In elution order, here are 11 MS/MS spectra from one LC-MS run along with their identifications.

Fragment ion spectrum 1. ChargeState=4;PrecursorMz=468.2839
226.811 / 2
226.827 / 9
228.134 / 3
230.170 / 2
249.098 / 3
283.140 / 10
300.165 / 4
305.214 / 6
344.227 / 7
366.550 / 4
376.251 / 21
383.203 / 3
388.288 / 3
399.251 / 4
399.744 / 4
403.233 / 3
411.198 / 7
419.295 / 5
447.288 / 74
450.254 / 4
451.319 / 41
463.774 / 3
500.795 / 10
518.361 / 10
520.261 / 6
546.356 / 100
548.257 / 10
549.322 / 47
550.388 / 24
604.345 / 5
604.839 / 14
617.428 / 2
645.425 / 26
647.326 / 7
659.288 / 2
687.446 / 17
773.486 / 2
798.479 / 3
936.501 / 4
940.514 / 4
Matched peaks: 451.319 -> y1 +K(tmtpro); 550.388 -> y2 +V; 687.446 -> y3 +H; 344.227 -> y3++; 500.795 -> y6++ +GQQ; 549.322 -> y7++ +P; 366.550 -> y7+++; 376.251 -> b1 +(tmtpro)-A; 447.288 -> b2 +A; 546.356 -> b3 +V; 645.425 -> b4 +V; 773.486 -> b5 +Q; 798.479 -> y4-NH3; 399.744 -> y4-NH3++; 604.839 -> y8-NH3++; 419.295 -> a2; 518.361 -> a3; 617.428 -> a4; 228.134 -> internal VQ; 283.140 -> internal QPG; 411.198 -> internal QPGQ; 548.257 -> internal PGQQH; 647.326 -> internal PGQQHV; 305.214 -> cleaved tag
Hits:
1. (tmtpro)-AAVVQPGQQHVK(tmtpro): very strong, 99%

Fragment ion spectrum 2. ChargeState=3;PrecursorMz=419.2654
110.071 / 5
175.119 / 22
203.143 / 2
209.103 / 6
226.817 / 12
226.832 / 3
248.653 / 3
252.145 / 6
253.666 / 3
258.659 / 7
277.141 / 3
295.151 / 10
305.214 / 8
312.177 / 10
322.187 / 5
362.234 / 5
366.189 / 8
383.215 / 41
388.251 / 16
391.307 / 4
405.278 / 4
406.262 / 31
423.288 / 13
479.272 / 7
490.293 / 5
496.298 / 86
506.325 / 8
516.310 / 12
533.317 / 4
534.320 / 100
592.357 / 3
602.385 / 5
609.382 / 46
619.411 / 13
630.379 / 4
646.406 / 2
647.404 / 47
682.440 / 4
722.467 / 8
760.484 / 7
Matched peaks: 175.119 -> y1 +R; 312.177 -> y2 +H; 383.215 -> y3 +A; 496.298 -> y4 +I; 248.653 -> y4++; 609.382 -> y5 +I; 722.467 -> y6 +I; 406.262 -> b1 +(tmtpro)-T; 534.320 -> b2 +Q; 647.404 -> b3 +I; 760.484 -> b4 +I; 295.151 -> y2-NH3; 366.189 -> y3-NH3; 479.272 -> y4-NH3; 592.357 -> y5-NH3; 516.310 -> b2-H2O; 630.379 -> b3-NH3; 506.325 -> a2; 619.411 -> a3; 209.103 -> internal AH; 322.187 -> internal IAH; 110.071 -> imm H; 305.214 -> cleaved tag
Hits:
1. (tmtpro)-TQIIIAHR: strong, 90%
2. (tmtpro)-TQLIIAHR: very weak, 5%

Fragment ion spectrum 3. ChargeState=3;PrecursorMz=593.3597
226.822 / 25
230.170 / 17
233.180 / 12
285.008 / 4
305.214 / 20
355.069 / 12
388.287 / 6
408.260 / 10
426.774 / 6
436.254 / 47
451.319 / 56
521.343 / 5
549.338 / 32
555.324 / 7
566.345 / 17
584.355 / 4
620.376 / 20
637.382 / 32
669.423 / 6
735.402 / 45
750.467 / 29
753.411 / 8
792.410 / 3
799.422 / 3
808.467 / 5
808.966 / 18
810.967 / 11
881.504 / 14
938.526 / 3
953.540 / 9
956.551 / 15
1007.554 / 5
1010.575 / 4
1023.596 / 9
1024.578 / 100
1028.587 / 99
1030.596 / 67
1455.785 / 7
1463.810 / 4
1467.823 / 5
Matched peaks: 451.319 -> y1 +K(tmtpro); 669.423 -> y3 +FA; 426.774 -> b2++ +(tmtpro)-K(tmtpro)D; 555.324 -> b5++ +AAD; 305.214 -> cleaved tag
Hits:
1. (tmtpro)-K(tmtpro)DAADFAK(tmtpro): strong, 90%

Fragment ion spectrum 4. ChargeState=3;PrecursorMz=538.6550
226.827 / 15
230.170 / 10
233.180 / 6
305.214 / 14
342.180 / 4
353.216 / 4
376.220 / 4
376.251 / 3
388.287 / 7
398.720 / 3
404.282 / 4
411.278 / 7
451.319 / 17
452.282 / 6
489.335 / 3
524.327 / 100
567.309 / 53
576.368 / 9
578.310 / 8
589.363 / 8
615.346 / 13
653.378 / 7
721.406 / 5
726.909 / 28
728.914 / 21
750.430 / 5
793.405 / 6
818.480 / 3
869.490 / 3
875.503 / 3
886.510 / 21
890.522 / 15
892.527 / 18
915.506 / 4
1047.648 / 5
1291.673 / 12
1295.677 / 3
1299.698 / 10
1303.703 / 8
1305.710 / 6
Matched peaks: 451.319 -> y1 +K(tmtpro); 411.278 -> y4++ +TIR; 1047.648 -> y6 +PE; 524.327 -> y6++; 452.282 -> b1 +(tmtpro)-F; 567.309 -> b2 +D; 793.405 -> b4 +PE; 305.214 -> cleaved tag
Hits:
1. (tmtpro)-FDPETIRK(tmtpro): strong, 90%

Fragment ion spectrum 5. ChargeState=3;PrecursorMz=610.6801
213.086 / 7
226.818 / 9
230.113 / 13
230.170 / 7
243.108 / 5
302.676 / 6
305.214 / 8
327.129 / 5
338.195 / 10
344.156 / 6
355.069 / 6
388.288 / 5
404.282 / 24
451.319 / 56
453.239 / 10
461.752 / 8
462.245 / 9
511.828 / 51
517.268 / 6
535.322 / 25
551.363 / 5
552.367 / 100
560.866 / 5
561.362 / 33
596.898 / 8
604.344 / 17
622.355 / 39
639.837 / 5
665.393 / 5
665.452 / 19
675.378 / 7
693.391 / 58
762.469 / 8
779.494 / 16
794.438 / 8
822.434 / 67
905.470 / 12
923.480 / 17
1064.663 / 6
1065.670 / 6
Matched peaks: 451.319 -> y1 +K(tmtpro); 552.367 -> y2 +T; 665.452 -> y3 +L; 779.494 -> y4 +N; 404.282 -> b1 +(tmtpro)-V; 535.322 -> b2 +M; 622.355 -> b3 +S; 693.391 -> b4 +A; 822.434 -> b5 +E; 923.480 -> b6 +T; 762.469 -> y4-NH3; 604.344 -> b3-H2O; 675.378 -> b4-H2O; 905.470 -> b6-H2O; 665.393 -> a4; 794.438 -> a5; 230.113 -> internal TQ; 243.108 -> internal QN; 344.156 -> internal TQN; 305.214 -> cleaved tag
Hits:
1. (tmtpro)-VMSAETQNLTK(tmtpro): very strong, 99%

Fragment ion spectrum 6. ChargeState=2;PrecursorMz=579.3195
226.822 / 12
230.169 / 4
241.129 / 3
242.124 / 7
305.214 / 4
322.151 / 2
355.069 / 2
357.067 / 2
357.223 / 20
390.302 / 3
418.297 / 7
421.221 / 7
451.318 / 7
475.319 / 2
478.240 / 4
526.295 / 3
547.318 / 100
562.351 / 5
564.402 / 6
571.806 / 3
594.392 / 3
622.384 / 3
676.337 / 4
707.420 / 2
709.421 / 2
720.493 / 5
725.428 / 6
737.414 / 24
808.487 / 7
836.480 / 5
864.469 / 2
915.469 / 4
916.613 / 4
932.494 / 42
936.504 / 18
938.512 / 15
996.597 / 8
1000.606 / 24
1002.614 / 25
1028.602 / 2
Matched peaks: 322.151 -> y2 +M(ox)R; 421.221 -> y3 +V; 418.297 -> b1 +(tmtpro)-I; 475.319 -> b2 +G; 622.384 -> b3 +F; 737.414 -> b4 +D; 836.480 -> b5 +V; 357.223 -> y3-CH4SO; 676.337 -> y6-CH4SO; 390.302 -> a1; 594.392 -> a3; 709.421 -> a4; 808.487 -> a5; 547.318 -> precursor-CH4SO++; 305.214 -> cleaved tag
Hits:
1. (tmtpro)-IGFDVM(ox)R: strong, 90%

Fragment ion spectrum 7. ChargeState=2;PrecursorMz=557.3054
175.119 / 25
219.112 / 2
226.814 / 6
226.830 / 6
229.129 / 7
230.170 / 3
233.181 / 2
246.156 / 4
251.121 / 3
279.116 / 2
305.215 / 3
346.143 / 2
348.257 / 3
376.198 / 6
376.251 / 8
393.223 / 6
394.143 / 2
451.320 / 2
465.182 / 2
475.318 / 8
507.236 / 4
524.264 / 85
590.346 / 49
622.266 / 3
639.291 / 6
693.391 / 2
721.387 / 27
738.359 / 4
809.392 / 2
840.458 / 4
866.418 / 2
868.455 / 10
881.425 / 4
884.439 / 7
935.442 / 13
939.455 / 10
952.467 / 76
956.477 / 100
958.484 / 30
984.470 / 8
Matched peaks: 175.119 -> y1 +R; 246.156 -> y2 +A; 393.223 -> y3 +F; 524.264 -> y4 +M; 639.291 -> y5 +D; 738.359 -> y6 +V; 376.251 -> b1 +(tmtpro)-A; 475.318 -> b2 +V; 590.346 -> b3 +D; 721.387 -> b4 +M; 868.455 -> b5 +F; 229.129 -> y2-NH3; 376.198 -> y3-NH3; 507.236 -> y4-NH3; 622.266 -> y5-NH3; 348.257 -> a1; 693.391 -> a4; 840.458 -> a5; 219.112 -> internal FA; 251.121 -> internal MF-CO; 279.116 -> internal MF; 346.143 -> internal VDM; 394.143 -> internal DMF; 465.182 -> internal DMFA; 305.215 -> cleaved tag
Hits:
1. (tmtpro)-AVDMFAR: very strong, 99%

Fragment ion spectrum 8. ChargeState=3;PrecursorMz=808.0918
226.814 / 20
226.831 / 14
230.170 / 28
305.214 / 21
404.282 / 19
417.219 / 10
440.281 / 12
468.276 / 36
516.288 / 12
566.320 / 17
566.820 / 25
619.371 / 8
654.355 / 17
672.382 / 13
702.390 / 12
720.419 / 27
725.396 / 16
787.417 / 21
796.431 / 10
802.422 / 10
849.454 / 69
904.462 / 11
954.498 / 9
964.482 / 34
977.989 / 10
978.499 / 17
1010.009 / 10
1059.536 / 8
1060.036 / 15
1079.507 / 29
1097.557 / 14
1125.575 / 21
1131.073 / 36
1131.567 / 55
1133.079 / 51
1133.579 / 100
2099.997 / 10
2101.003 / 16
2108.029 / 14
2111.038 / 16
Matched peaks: 417.219 -> y3 +QNR; 516.288 -> y4 +V; 702.390 -> y6 +SV; 849.454 -> y7 +F; 964.482 -> y8 +D; 1079.507 -> y9 +D; 977.989 -> y14++; 468.276 -> b1 +(tmtpro)-Y; 654.355 -> b2 +W; 725.396 -> b3 +A; 796.431 -> b4 +A; 672.382 -> b6++ +K(tmtpro)D; 787.417 -> b8++ +DD; 904.462 -> b10++ +FS; 440.281 -> a1; 802.422 -> precursor-NH3+++; 619.371 -> internal AK(tmtpro)D; 305.214 -> cleaved tag; 978.499 -> y14++ iso1
Hits:
1. (tmtpro)-YWAAK(tmtpro)DDDFSVVQNR: very strong, 99%

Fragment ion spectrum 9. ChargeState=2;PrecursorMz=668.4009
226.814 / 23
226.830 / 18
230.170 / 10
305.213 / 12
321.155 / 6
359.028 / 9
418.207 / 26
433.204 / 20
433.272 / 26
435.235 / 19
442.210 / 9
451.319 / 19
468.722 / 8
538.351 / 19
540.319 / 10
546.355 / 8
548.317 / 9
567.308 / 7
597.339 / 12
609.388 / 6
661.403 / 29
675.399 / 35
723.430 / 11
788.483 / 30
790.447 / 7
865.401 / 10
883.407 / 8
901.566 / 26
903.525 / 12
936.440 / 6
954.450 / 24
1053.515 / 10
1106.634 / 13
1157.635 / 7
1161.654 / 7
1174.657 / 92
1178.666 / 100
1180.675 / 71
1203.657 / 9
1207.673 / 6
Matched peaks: 435.235 -> y3 +PYR; 548.317 -> y4 +L; 661.403 -> y5 +I; 790.447 -> y6 +E; 903.525 -> y7 +I; 433.272 -> b1 +(tmtpro)-Q; 546.355 -> b2 +I; 675.399 -> b3 +E; 788.483 -> b4 +I; 901.566 -> b5 +L; 321.155 -> y2-NH3; 418.207 -> y3-NH3; 305.213 -> cleaved tag
Hits:
1. (tmtpro)-QIEILPYR: very strong, 99%
Further peaks fit a co-eluting peptide: (tmtpro)-FDDNSAVLINASK(tmtpro)/3 at m/z 668.04, with 451.319 -> y1; 538.351 -> y2; 567.308 -> b2; 609.388 -> y3; 723.430 -> y4; 883.407 -> b5; 954.450 -> b6; 1053.515 -> b7

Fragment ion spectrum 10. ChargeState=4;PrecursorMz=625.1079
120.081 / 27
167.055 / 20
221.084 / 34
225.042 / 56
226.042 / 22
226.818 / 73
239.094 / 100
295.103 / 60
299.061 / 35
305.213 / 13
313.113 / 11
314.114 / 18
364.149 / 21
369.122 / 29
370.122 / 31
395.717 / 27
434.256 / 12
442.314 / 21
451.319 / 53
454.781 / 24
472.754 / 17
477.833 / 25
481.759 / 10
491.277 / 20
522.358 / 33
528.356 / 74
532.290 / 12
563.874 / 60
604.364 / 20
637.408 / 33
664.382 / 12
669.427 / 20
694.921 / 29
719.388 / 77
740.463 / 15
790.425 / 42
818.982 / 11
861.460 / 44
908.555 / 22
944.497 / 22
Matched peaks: 451.319 -> y1 +K(tmtpro); 442.314 -> y2++ +K(tmtpro); 477.833 -> y3++ +A; 528.356 -> y4++ +T; 563.874 -> y5++ +A; 637.408 -> y6++ +F; 694.921 -> y7++ +D; 818.982 -> y9++ +TF; 434.256 -> b1 +(tmtpro)-E; 491.277 -> b2 +G; 604.364 -> b3 +I; 719.388 -> b4 +D; 790.425 -> b5 +A; 861.460 -> b6 +A; 944.497 -> b7-H2O; 364.149 -> internal TFD; 120.081 -> imm F; 305.213 -> cleaved tag
Hits:
1. (tmtpro)-EGIDAATFDFATAK(tmtpro)K(tmtpro): very strong, 99%

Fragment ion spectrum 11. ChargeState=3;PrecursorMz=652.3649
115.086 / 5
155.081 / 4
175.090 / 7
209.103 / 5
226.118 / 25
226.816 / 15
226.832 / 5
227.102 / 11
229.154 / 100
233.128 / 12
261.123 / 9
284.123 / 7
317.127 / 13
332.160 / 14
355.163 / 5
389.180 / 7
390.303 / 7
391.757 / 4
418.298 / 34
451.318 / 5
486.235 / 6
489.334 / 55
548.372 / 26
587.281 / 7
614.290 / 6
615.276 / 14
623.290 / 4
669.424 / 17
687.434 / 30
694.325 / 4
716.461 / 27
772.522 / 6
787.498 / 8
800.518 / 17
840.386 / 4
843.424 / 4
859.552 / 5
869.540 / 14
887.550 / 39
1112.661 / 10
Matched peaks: 229.154 -> y2 +PL; 843.424 -> y8; 418.298 -> b1 +(tmtpro)-I; 489.334 -> b2 +A; 687.434 -> b4 +PT; 800.518 -> b5 +L; 887.550 -> b6 +S; 1112.661 -> b8 +PQ; 669.424 -> b4-H2O; 869.540 -> b6-H2O; 390.303 -> a1; 772.522 -> a5; 859.552 -> a6; 155.081 -> internal GP; 226.118 -> internal PQ; 227.102 -> internal PE; 233.128 -> internal PY-CO; 261.123 -> internal PY; 284.123 -> internal GPE; 332.160 -> internal PYA; 355.163 -> internal AGPE; 389.180 -> internal QPY; 486.235 -> internal PQPY; 614.290 -> internal PQPYAG; 615.276 -> internal PYAGPE
Hits:
1. (tmtpro)-IAPTLSPQPYAGPEPL: strong, 90%

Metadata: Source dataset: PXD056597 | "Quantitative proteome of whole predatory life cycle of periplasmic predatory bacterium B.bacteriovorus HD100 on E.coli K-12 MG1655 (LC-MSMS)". Source organism: Bdellovibrio bacteriovorus HD100. Enzyme: trypsin. Spectra from Orbitrap Fusion Lumos.